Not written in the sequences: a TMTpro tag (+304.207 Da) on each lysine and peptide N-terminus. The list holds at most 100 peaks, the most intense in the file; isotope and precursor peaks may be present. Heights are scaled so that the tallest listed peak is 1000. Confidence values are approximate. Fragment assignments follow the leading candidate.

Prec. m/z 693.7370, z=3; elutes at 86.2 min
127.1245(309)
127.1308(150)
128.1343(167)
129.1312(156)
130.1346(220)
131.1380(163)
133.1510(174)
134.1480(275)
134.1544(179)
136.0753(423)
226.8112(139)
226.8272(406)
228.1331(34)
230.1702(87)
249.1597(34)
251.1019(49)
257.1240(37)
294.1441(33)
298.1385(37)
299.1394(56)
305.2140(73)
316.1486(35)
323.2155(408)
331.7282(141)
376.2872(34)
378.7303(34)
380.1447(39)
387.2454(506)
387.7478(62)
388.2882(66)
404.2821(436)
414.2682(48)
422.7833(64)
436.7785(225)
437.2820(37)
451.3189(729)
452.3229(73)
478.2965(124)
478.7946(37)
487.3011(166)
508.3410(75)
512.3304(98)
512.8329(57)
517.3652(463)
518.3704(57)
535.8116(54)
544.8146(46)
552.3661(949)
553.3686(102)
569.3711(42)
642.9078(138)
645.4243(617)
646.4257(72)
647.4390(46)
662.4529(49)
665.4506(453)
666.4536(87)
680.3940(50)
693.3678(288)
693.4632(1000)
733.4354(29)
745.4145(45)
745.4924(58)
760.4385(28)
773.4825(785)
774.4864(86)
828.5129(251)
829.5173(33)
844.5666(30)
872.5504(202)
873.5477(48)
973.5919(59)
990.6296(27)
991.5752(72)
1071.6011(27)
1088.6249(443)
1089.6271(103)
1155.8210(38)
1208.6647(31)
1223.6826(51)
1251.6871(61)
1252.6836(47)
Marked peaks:
552.3661: y2
773.4825: b4
451.3189: y1
645.4243: b3
517.3652: b2
665.4506: y3
1088.6249: b7
404.2821: b1
136.0753: imm Y
127.1245: reporter ion
134.1480: reporter ion
828.5129: y4
130.1346: reporter ion
872.5504: b5
134.1544: reporter ion
133.1510: reporter ion
128.1343: reporter ion
131.1380: reporter ion
129.1312: reporter ion
127.1308: reporter ion
1089.6271: b7 isotope
553.3686: y2 isotope
666.4536: y3 isotope
774.4864: b4 isotope
305.2140: tag ion
452.3229: y1 isotope
646.4257: b3 isotope
991.5752: y5
1251.6871: b8
973.5919: b6
745.4924: a4
518.3704: b2 isotope
873.5477: b5 isotope
1252.6836: b8 isotope
647.4390: y3-H2O
380.1447: int TDY
257.1240: int QQ
298.1385: int VTD-H2O
316.1486: int VTD
228.1331: int QV
376.2872: a1
829.5173: y4 isotope
1071.6011: b7-NH3
Possible sequences:
1. VLQQVTDYYLTK, very strong
Theoretical neutral mass: 2078.1909 Da | Matched intensity: 64% | Bonds covered: 11 of 11 | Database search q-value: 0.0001 | Neutral mass: 2078.189 Da | Stretches of unproven order: none

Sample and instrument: Enzyme used for proteolysis: trypsin. Instrument = Orbitrap Fusion Lumos.